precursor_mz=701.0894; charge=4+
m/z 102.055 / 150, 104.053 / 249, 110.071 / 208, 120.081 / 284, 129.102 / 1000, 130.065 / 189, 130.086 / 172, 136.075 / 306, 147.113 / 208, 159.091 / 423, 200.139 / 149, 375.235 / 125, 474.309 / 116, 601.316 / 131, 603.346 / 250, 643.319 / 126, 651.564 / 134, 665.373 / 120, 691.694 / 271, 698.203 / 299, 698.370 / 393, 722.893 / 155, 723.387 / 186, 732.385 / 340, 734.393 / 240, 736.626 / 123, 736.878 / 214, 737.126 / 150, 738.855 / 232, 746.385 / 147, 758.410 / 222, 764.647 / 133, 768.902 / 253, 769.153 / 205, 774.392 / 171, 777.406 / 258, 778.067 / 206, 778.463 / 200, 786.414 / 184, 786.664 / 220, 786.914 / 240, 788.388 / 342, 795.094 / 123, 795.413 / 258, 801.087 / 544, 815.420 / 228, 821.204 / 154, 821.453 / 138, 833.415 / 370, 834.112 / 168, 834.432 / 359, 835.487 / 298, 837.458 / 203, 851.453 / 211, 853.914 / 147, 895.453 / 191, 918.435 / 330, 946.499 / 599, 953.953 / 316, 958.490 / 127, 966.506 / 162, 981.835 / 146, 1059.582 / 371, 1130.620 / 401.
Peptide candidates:
1) MDKDRFRQDLGNVMEAYEEVLSR 90%
Modified residues: none
Precursor error: +0.4 ppm
From protein: Phosphoribosylaminoimidazole-succinocarboxamide synthase (purC, B2UP00)
Location: 209-231
Organism: Akkermansia muciniphila
Precursor neutral mass: 2800.328 Da
Stretches of unproven order: M1-N12, L21-R23
Assignments: imm. E at 102.06; imm. M at 104.05; imm. F at 120.08; imm. Y at 136.08; y3 at 375.24; y4 at 474.31; y5 at 603.35; y6 at 732.39; b12++ at 738.86; b13++ at 788.39; b14++ at 853.91; y7 at 895.45; b15++ at 918.44; b16++ at 953.95; y8 at 966.51

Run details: The biological material was derived from Akkermansia muciniphila ATCC BAA-835. Recorded for this sample: strain: MucT (ATCC BAA-835); material: cells; medium: basal medium; treatment: vehicle control; time: 21 h. Proteins were cut into peptides with trypsin. For these measurements the instrument was Orbitrap Exploris 480 and fragmentation was done by HCD.